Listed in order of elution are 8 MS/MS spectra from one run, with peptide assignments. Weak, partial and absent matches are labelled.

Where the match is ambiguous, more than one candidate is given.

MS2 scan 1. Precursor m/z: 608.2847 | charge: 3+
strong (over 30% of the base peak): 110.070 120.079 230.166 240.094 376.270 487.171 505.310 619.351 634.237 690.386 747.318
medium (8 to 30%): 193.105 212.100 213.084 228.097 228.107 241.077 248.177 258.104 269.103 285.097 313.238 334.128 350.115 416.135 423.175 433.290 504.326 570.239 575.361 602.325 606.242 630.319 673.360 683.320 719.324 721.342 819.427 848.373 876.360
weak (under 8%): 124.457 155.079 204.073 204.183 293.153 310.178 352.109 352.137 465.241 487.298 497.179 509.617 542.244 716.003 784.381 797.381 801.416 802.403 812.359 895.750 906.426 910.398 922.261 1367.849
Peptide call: HMM[+15.9949]AFIEQEANEK[+229.1629]
Reliability: leaning
Could also be: HM[+15.9949]MAFIEQEANEK[+229.1629] (doubtful)
Too few site-determining ions to place the modification firmly.
Ion assignments (best match): 376.27: y1, 505.31: y2, 619.35: y3, 310.18: y3^2, 690.39: y4, 819.43: y5, 269.10: b2, 416.14: b3, 487.17: b4, 634.24: b5, 747.32: b6, 876.36: b7, 487.30: y2-H2O, 602.33: y3-NH3, 673.36: y4-NH3, 801.42: y5-H2O, 802.40: y5-NH3, 465.24: y6-H2O^2, 352.14: b3-CH4SO, 423.18: b4-CH4SO, 570.24: b5-CH4SO, 683.32: b6-CH4SO, 812.36: b7-CH4SO, 606.24: a5, 719.32: a6, 240.09: int. EQ-H2O, 258.10: int. EQ, 350.12: int. MM[+15.9949]A, 497.18: int. MM[+15.9949]AF, 110.07: imm. H, 120.08: imm. F, 230.17: cleaved tag

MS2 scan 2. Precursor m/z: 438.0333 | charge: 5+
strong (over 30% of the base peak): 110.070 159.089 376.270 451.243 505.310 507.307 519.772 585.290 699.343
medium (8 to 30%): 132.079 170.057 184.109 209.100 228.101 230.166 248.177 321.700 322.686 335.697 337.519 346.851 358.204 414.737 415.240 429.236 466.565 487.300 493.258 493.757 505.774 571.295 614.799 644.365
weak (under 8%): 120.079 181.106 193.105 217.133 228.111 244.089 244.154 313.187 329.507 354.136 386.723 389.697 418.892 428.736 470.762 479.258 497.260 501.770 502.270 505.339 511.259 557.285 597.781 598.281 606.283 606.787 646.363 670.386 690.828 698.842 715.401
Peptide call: [+229.1629]-RFHWEQDQIAHMK[+229.1629] as its M+2 isotope
Reliability: confident
Calculated mass: 2183.1464 Da; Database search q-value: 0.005
Ion assignments: 376.27: y1, 507.31: y2, 644.37: y3, 322.69: y3^2, 715.40: y4, 358.20: y4^2, 670.39: b3, 335.70: b3^2, 428.74: b4^2, 493.26: b5^2, 557.29: b6^2, 614.80: b7^2, 606.28: b7-NH3^2, 505.34: a2, 110.07: imm. H, 120.08: imm. F, 159.09: imm. W, 230.17: cleaved tag, 429.24: b4^2 13C, 493.76: b5^2 13C, 606.79: b7-NH3^2 13C

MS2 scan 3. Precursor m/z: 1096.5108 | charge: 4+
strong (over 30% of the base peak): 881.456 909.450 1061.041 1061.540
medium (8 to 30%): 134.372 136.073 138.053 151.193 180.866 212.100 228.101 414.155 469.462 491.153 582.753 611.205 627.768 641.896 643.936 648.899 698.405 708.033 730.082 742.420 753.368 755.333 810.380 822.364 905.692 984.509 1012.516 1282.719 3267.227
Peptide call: [+229.1629]-EHQEGVPNSDEGYWDSTTPGPEEESISNSSSSK[+229.1629]K[+229.1629] as its M+1 isotope
Reliability: tentative
Could also be: [+229.1629]-EHQEGVPN[+0.9840]SDEGYWDSTTPGPEEESISNSSSSK[+229.1629]K[+229.1629] (doubtful)
The extra dalton could be deamidation or an isotope peak.
Ion assignments (best match): 1282.72: y8, 698.41: y9^2, 1012.52: y15^2, 1061.04: y16^2, 753.37: b4, 810.38: b5, 909.45: b6, 881.46: a6, 414.16: int. PNSD, 136.07: imm. Y, 1061.54: y16^2 13C

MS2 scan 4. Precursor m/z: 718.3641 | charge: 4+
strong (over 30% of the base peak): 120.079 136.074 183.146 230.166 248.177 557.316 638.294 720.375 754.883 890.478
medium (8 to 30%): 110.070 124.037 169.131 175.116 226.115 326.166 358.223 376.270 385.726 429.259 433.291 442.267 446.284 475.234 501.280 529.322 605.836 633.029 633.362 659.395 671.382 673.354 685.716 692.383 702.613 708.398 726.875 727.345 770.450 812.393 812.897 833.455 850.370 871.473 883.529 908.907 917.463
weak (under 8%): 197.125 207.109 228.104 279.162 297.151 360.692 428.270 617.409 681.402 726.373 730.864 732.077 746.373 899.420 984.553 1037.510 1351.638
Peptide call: [+229.1629]-QAQYLGM[+15.9949]PIN[+0.9840]GPFK[+229.1629]PDHYRY
Reliability: fairly confident
Calculated mass: 2869.4627 Da
Ion assignments: 638.29: y4, 850.37: y6, 726.37: y9^2, 754.88: y10^2, 812.39: y11^2, 917.46: y13^2, 358.22: b1, 429.26: b2, 557.32: b3, 720.38: b4, 833.46: b5, 890.48: b6, 1037.51: b7, 746.37: y10-NH3^2, 529.32: a3, 692.38: a4, 326.17: int. PIN[+0.9840], 659.40: int. GPFK[+229.1629], 110.07: imm. H, 120.08: imm. F, 136.07: imm. Y, 230.17: cleaved tag, 726.88: y9^2 13C, 812.90: y11^2 13C

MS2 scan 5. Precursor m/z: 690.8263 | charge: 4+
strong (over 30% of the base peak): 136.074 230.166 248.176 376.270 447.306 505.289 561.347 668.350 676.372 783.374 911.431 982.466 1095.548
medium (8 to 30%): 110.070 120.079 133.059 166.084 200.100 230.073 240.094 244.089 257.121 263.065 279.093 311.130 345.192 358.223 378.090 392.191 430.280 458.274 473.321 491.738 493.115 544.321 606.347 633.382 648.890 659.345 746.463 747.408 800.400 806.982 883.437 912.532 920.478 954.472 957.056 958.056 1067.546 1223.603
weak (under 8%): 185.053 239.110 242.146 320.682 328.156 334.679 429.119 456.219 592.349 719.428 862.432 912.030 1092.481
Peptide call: [+229.1629]-QFYDQALQQAVM[+15.9949]DDDAN[+0.9840]NAK[+229.1629]
Reliability: confident
Calculated mass: 2759.3114 Da; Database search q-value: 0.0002
Ion assignments: 376.27: y1, 447.31: y2, 561.35: y3, 676.37: y4, 747.41: y5, 862.43: y6, 1092.48: y8, 358.22: b1, 505.29: b2, 668.35: b3, 783.37: b4, 911.43: b5, 982.47: b6, 1095.55: b7, 1223.60: b8, 430.28: y2-NH3, 544.32: y3-NH3, 659.35: y4-NH3, 883.44: a5, 954.47: a6, 200.10: int. QA, 230.07: int. N[+0.9840]N, 242.15: int. LQ, 244.09: int. DQ, 257.12: int. QQ, 263.07: int. M[+15.9949]D, 279.09: int. YD, 328.16: int. QQA, 378.09: int. M[+15.9949]DD, 493.12: int. M[+15.9949]DDD, 120.08: imm. F, 136.07: imm. Y, 230.17: cleaved tag

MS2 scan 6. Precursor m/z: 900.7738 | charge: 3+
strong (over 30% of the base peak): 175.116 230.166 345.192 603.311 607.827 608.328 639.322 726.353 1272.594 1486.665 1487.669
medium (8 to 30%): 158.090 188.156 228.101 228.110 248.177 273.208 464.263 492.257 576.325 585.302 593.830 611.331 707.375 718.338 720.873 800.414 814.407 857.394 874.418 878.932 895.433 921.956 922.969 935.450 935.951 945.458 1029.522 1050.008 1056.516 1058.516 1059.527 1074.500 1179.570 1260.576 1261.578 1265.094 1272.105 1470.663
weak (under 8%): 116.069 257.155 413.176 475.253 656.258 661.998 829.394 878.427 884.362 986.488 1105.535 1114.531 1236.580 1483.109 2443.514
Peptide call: [+229.1629]-DFFSMK[+229.1629]PEWENLN[+0.9840]QSNVR
Reliability: confident
Calculated mass: 2699.3419 Da; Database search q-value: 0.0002
Ion assignments: 175.12: y1, 475.25: y4, 603.31: y5, 718.34: y6, 945.46: y8, 1074.50: y9, 1260.58: y10, 1486.67: y12, 345.19: b1, 492.26: b2, 639.32: b3, 726.35: b4, 857.39: b5, 607.83: b6^2, 720.87: b8^2, 878.43: b10^2, 935.45: b11^2, 158.09: y1-NH3, 257.16: y2-NH3, 585.30: y5-H2O, 464.26: a2, 611.33: a3, 829.39: a5, 413.18: int. PEW, 576.33: int. SMK[+229.1629], 656.26: int. PEWEN, 230.17: cleaved tag, 608.33: b6^2 13C, 935.95: b11^2 13C, 1487.67: y12 13C

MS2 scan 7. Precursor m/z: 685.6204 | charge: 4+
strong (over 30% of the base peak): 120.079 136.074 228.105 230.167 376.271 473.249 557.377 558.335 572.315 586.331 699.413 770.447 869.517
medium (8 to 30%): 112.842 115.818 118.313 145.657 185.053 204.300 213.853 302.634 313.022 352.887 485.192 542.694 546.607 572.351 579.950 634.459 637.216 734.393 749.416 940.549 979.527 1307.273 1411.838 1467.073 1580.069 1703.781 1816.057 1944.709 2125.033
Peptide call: [+229.1629]-ENIIAVATTNN[+0.9840]LYIFQDK[+229.1629]VN
Reliability: tentative
Could also be: [+229.1629]-ENIIAVATTN[+0.9840]NLYIFQDK[+229.1629]VN (tentative)
Ion assignments (best match): 979.53: y6, 473.25: b2, 586.33: b3, 699.41: b4, 770.45: b5, 869.52: b6, 940.55: b7, 572.35: y3-NH3, 558.34: a3, 120.08: imm. F, 136.07: imm. Y, 230.17: cleaved tag

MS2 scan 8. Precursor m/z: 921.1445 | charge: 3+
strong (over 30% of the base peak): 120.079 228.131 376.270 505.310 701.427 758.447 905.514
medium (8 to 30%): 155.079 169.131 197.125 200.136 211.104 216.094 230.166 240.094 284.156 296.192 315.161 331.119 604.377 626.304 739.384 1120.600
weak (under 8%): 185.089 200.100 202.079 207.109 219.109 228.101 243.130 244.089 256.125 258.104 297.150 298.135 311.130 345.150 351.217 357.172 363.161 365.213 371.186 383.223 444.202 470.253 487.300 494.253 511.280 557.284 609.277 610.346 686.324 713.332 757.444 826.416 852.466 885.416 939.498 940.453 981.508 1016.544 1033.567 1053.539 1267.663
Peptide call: NLSPVVSNELLEQAFSQFGPVEK[+229.1629]
Reliability: confident
Calculated mass: 2760.4537 Da; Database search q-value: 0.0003
Ion assignments: 376.27: y1, 505.31: y2, 604.38: y3, 701.43: y4, 351.22: y4^2, 758.45: y5, 905.51: y6, 1033.57: y7, 1120.60: y8, 1267.66: y9, 228.13: b2, 315.16: b3, 511.28: b5, 610.35: b6, 940.45: b9, 1053.54: b10, 487.30: y2-H2O, 1016.54: y7-NH3, 211.10: b2-NH3, 297.15: b3-H2O, 298.14: b3-NH3, 494.25: b5-NH3, 200.14: a2, 155.08: int. GP, 169.13: int. PV-CO, 185.09: int. SP, 197.13: int. PV, 200.10: int. QA, 202.08: int. SN, 216.09: int. SQ, 219.11: int. AF, 240.09: int. EQ-H2O, 243.13: int. EL, 244.09: int. NE, 258.10: int. EQ, 284.16: int. SPV, 296.19: int. PVV, 331.12: int. SNE, 345.15: int. FSQ-H2O, 357.17: int. NEL, 363.16: int. FSQ, 371.19: int. LEQ, 383.22: int. SPVV, 444.20: int. SNEL, 470.25: int. NELL, 626.30: int. PVVSNE, 120.08: imm. F, 230.17: cleaved tag

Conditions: Sample origin: Mus musculus. The sample: run type: fraction series; material: striatum; mixed conditions: vehicle + L-dopa and sitagliptin + L-dopa; fraction: fraction 07. For digestion, trypsin was used. These are HCD spectra acquired on Orbitrap Exploris 240.